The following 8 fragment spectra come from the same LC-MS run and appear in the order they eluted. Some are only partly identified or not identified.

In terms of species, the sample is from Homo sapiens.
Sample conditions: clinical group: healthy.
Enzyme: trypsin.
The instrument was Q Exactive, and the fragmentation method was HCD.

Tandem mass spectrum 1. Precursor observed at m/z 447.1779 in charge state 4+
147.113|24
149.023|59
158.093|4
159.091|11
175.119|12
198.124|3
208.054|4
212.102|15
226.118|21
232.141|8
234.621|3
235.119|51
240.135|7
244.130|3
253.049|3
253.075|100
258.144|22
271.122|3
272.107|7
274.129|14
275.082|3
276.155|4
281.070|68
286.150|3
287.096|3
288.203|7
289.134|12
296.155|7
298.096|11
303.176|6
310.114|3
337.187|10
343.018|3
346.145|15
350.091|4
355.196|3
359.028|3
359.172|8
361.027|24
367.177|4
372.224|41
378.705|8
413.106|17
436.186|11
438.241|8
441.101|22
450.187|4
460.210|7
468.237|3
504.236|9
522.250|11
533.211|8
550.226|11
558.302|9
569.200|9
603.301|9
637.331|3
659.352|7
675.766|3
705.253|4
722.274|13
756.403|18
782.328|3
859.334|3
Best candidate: C[Pyro-carbamidomethyl]HC[Carbamidomethyl]KPNFHGDNC[Carbamidomethyl]EK (0.75)
Matched peaks: a2+ at 253.075, b2+ at 281.070, y1+ at 147.113, b3+ at 441.101, y2-H2O+ at 258.144, a3+ at 413.106, y6+ at 722.274, y4+ at 550.226, y3+ at 436.186, b4+ at 569.200, int(PNF) at 359.172, y2+ at 276.155, y6-NH3+ at 705.253, y7+ at 859.334, int(HGD) at 310.114, int(GDN) at 287.096

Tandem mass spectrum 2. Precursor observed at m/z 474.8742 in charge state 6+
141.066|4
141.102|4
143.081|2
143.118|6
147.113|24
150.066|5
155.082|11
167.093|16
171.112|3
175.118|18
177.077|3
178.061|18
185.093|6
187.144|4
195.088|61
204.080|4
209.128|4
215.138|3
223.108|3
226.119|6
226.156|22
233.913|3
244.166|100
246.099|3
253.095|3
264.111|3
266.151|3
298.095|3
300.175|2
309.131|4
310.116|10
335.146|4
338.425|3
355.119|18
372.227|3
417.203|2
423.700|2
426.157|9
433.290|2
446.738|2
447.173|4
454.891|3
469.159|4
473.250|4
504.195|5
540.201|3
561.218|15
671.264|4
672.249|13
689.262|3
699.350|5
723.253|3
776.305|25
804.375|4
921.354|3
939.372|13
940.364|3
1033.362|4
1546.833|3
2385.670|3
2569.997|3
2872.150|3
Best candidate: GHC[Carbamidomethyl]ANSC[Carbamidomethyl]ERGDTTTLYSQGGHGHDPK via the M+2 peak (0.90)
Elemental formula: C113H172N40O43S2; Explained intensity: 59%
Matched peaks: y2+ at 244.166, b2+ at 195.088, y1+ at 147.113, y2-H2O+ at 226.156, b3++ at 178.061, b3+ at 355.119, a2+ at 167.093, int(GHD) at 310.116, b4+ at 426.157, y5+++ at 185.093, int(HGHD) at 447.173, int(TL-CO) at 187.144, y8+ at 804.375, int(GGHG) at 309.131, b2-H2O+ at 177.077, int(HC[Carbamidomethyl]) at 298.095, int(HD) at 253.095, b5+ at 540.201, int(TL) at 215.138

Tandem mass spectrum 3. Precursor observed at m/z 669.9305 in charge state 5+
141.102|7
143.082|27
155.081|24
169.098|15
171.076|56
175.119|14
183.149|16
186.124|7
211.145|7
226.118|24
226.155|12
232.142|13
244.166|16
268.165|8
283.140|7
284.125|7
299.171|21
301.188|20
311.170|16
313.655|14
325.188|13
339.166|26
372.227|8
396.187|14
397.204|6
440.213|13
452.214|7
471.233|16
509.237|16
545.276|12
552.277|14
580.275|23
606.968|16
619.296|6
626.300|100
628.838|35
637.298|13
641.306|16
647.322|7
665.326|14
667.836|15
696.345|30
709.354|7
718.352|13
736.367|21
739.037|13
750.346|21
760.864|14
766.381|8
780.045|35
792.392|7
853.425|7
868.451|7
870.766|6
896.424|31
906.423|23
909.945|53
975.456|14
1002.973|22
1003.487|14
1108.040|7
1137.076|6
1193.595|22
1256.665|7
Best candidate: VGP[Oxidation]P[Oxidation]GPAGAP[Oxidation]GPAGPLGEP[Oxidation]GKEGPP[Oxidation]GLRGDP[Oxidation]GSHGR (0.20) or VGPP[Oxidation]GP[Oxidation]AGAP[Oxidation]GPAGPLGEP[Oxidation]GKEGPP[Oxidation]GLRGDP[Oxidation]GSHGR (0.10)
Matched peaks (first sequence): y6+ at 626.300, y18++ at 909.945, y14++ at 696.345, int(P[Oxidation]GPA) at 339.166, int(GPA) at 226.118, b11+ at 906.423, y20++ at 1002.973, b9+ at 736.367, int(P[Oxidation]GK) at 299.171, y18+++ at 606.968, int(P[Oxidation]P[Oxidation]GPAG) at 509.237, y13++ at 667.836, y15++ at 760.864, b12+ at 1003.487, y6++ at 313.655, int(P[Oxidation]GPAG) at 396.187, b8+ at 665.326, y1+ at 175.119, y22+++ at 739.037, b9-H2O+ at 718.352, int(GPLG) at 325.188, y2+ at 232.142, b5+ at 440.213, int(GPL) at 268.165, y17++ at 853.425, int(P[Oxidation]P[Oxidation]GPA) at 452.214, y22++ at 1108.040, int(GP[Oxidation]P[Oxidation]) at 284.125, b8-H2O+ at 647.322, int(GPAG) at 283.140, y12++ at 619.296, y27+++ at 870.766

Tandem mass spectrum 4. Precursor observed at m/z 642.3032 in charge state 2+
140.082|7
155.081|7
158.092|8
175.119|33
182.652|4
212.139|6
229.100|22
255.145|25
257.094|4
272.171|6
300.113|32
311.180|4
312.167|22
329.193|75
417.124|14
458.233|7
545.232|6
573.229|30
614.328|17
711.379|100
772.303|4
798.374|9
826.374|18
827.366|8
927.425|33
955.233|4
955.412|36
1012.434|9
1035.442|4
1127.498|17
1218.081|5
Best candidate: C[Pyro-carbamidomethyl]LC[Carbamidomethyl]RPGVEGPR (0.75)
Matched peaks: y7+ at 711.379, y3+ at 329.193, b8+ at 955.412, y1+ at 175.119, b4+ at 573.229, y2-NH3+ at 255.145, y3-NH3+ at 312.167, a2+ at 229.100, b7+ at 826.374, y6+ at 614.328, b3+ at 417.124, a7+ at 798.374, b9+ at 1012.434, y1-NH3+ at 158.092, int(PG) at 155.081, y4+ at 458.233, y2+ at 272.171, a4+ at 545.232, b2+ at 257.094

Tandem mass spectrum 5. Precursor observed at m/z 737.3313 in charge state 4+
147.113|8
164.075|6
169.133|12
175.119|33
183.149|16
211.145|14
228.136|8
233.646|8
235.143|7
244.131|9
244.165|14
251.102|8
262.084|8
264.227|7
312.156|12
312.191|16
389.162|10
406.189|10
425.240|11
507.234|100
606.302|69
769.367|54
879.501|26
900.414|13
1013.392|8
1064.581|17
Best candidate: LPVDKTTSC[Carbamidomethyl]C[Carbamidomethyl]FGGKN[Deamidated]YSEMYVTC[Carbamidomethyl]AR via the M+1 peak (0.80) or LPVDKTTSC[Carbamidomethyl]C[Carbamidomethyl]FGGKNYSEMYVTC[Carbamidomethyl]AR via the M+2 peak (0.10)
Matched peaks (first sequence): y4+ at 507.234, y5+ at 606.302, y6+ at 769.367, y1+ at 175.119, a2+ at 183.149, b2+ at 211.145, y7+ at 900.414, int(PVD) at 312.156, b4+ at 425.240, y3+ at 406.189, y3-NH3+ at 389.162, int(DK) at 244.131, int(TC[Carbamidomethyl]) at 262.084, int(YS) at 251.102

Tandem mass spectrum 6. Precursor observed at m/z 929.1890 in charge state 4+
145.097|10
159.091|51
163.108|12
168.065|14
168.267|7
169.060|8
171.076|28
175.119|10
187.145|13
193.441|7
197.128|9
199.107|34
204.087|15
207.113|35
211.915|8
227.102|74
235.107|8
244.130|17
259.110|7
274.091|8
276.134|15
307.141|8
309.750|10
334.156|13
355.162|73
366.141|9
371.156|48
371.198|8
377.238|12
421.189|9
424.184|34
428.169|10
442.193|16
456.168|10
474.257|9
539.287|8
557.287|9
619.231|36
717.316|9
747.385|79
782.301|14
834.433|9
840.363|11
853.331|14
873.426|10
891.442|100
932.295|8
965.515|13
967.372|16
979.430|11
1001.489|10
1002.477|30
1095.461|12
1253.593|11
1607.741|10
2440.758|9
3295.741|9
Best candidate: unknown

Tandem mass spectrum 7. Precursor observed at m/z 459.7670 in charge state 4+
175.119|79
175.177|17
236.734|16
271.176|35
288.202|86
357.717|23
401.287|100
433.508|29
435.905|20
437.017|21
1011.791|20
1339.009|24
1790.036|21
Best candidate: TLFTLEELRAQMLIR via the M+2 peak (0.60)
Matched peaks: y3+ at 401.287, y2+ at 288.202, y1+ at 175.119, y2-NH3+ at 271.176

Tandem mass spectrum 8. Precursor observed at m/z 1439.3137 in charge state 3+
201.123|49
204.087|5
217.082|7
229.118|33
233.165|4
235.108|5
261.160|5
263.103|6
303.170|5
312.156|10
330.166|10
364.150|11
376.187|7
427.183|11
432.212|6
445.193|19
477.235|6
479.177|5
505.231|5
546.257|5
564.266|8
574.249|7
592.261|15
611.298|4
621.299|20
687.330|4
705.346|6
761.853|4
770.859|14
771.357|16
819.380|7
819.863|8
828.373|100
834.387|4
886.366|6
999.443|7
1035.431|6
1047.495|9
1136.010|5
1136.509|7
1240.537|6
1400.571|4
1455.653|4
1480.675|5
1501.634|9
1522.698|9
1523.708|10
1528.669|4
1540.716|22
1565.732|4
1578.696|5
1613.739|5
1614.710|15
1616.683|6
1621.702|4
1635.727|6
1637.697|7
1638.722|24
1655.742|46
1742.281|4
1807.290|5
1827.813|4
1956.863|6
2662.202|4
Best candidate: DLTDFLENVLTC[Carbamidomethyl]HVC[Carbamidomethyl]LDIC[Carbamidomethyl]NIDPSC[Carbamidomethyl]GFGSWRPSFRD (0.90)
Elemental formula: C186H279N51O60S4; Explained intensity: 74%
Matched peaks: y14++ at 828.373, a2+ at 201.123, y14+ at 1655.742, b2+ at 229.118, y14-NH3+ at 1638.722, b13-H2O+ at 1540.716, y5+ at 621.299, b4+ at 445.193, b13-NH3++ at 771.357, b5+ at 592.261, b13-H2O++ at 770.859, int(TDF) at 364.150, b4-H2O+ at 427.183, b3+ at 330.166, b3-H2O+ at 312.156, b9+ at 1047.495, y14-NH3++ at 819.863, a5+ at 564.266, int(DFL) at 376.187, b5-H2O+ at 574.249, y19++ iso1 at 1136.509, int(TD) at 217.082, y17++ at 999.443, int(LTDF) at 477.235, int(DF) at 263.103, b6+ at 705.346, int(FL) at 261.160, int(SF) at 235.108, y19++ at 1136.010, int(DFLE) at 505.231, int(FL-CO) at 233.165, b6-H2O+ at 687.330, b7+ at 834.387